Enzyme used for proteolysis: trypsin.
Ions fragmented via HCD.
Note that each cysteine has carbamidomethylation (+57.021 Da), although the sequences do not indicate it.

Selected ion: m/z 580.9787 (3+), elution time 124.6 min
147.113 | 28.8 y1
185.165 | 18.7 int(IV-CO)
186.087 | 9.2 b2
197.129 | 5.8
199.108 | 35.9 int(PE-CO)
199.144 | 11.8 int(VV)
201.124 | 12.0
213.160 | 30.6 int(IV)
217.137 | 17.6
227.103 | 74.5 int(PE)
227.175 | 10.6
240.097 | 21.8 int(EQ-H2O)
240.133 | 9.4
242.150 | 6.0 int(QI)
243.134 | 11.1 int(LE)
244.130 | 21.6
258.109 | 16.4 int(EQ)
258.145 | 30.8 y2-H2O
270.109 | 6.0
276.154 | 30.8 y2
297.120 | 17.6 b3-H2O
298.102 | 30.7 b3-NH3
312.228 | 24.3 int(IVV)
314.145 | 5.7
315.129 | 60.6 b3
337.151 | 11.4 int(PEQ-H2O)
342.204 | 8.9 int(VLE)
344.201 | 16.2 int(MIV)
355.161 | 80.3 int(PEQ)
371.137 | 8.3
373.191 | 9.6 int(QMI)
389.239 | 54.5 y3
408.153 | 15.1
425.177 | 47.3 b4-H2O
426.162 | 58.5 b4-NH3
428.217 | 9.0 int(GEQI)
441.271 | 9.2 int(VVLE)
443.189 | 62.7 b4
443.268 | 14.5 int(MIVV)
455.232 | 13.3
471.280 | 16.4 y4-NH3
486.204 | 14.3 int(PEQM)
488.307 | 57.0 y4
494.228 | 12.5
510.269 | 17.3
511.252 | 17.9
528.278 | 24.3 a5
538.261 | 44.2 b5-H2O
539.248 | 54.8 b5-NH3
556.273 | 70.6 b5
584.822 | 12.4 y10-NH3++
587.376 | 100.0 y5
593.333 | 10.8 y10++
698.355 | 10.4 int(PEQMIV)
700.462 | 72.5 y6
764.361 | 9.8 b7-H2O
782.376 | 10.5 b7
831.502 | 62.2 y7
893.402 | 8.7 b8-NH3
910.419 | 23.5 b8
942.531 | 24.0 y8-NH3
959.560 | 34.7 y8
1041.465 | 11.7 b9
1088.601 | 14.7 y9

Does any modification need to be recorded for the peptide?
No, there is none to report.

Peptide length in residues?
15 residues.

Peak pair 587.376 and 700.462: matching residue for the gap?
The interval measures 113.086 and matches leucine or isoleucine (L/I), residue mass 113.084.

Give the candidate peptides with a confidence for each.
QGEQIPEQMIVVLEK
Match confidence: firm, 99%